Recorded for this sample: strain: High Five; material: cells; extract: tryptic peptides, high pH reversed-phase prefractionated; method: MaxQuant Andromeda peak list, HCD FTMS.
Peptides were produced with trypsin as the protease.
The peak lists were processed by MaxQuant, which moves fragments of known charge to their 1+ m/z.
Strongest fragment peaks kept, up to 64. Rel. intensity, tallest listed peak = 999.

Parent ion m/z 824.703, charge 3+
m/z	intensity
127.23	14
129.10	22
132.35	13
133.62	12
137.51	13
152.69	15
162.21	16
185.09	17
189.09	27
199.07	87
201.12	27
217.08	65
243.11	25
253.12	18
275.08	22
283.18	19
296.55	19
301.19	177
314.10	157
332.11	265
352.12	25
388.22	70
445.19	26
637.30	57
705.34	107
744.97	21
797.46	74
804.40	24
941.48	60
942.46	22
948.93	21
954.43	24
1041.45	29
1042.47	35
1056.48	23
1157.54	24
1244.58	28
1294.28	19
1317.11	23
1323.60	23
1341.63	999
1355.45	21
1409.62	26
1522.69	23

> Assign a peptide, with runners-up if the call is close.
DTDLNQNC(cam)GLPSTDHVSTESPGK (confidence 99%)

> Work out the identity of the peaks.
[(129.10, "y1-H2O"), (185.09, "internal-PS"), (189.09, "a2"), (199.07, "b2-H2O"), (217.08, "b2"), (243.11, "internal-NQ"), (275.08, "internal-NC(cam)"), (283.18, "y3-H2O"), (301.19, "y3"), (314.10, "b3-H2O"), (332.11, "b3"), (388.22, "y4"), (445.19, "b4"), (637.30, "internal-PSTDHV"), (705.34, "y7"), (804.40, "y8"), (941.48, "y9"), (948.93, "y18-NH3++"), (1056.48, "y10"), (1157.54, "y11"), (1244.58, "y12"), (1323.60, "y13-H2O"), (1341.63, "y13")]